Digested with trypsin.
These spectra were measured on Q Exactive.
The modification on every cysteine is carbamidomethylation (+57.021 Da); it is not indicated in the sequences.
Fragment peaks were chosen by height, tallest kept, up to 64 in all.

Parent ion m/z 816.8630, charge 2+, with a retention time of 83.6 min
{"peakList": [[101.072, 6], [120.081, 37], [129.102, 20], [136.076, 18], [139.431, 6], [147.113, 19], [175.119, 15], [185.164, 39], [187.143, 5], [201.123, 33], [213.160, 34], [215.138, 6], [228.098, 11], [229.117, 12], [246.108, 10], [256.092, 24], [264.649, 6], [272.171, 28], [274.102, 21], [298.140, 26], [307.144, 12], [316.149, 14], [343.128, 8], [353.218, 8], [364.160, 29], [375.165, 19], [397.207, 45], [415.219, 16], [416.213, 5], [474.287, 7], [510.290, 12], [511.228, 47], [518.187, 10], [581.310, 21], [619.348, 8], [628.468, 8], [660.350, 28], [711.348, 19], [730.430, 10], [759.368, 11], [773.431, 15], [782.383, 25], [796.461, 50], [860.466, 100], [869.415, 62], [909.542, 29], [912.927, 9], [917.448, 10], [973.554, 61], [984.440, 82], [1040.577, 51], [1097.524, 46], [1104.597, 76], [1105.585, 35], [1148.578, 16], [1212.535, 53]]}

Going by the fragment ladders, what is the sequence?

Given a precursor m/z of 816.8630 and a charge of 2+, the neutral mass equals 1631.711 Da.

y ladder, starting at 19.018 for water plus a proton, read from the C-terminus:
y1 147.113: +128.095 = K
y2 307.144: +160.031 = C(+57.02)
y3 364.160: +57.016 = G
y4 511.228: +147.068 = F
y6 711.348: +200.120 = a gap consistent with L/I + S, or T + V
y7 782.383: +71.035 = A
y8 869.415: +87.032 = S
y9 984.440: +115.025 = D
y10 1097.524: +113.084 = L/I
y11 1212.535: +115.011 = D
Delta mass, final y ion to intact peptide (MH+): 420.18 = unidentified residues

Sequence with mass gaps: [gap 420.18]DLDSA[gap 200.120]FGCK. L = Leu or Ile.

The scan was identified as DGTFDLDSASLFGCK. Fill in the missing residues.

420.18 = DGTF (calculated 420.164)
200.120 = SL (calculated 200.116)
Calculated mass 1631.714 Da; observed 1631.711 Da.

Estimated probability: 99%
Peak labels: 984.44 is y9 | 869.42 is y8 | 1212.54 is y11 | 511.23 is y4 | 1097.52 is y10 | 120.08 is immonium F | 364.16 is y3 | 298.14 is int(LDS-H2O) | 782.38 is y7 | 256.09 is b3-H2O | 274.10 is b3 | 129.10 is y1-H2O | 147.11 is y1 | 711.35 is y6 | 316.15 is int(LDS) | 307.14 is y2 | 246.11 is a3 | 518.19 is b5-H2O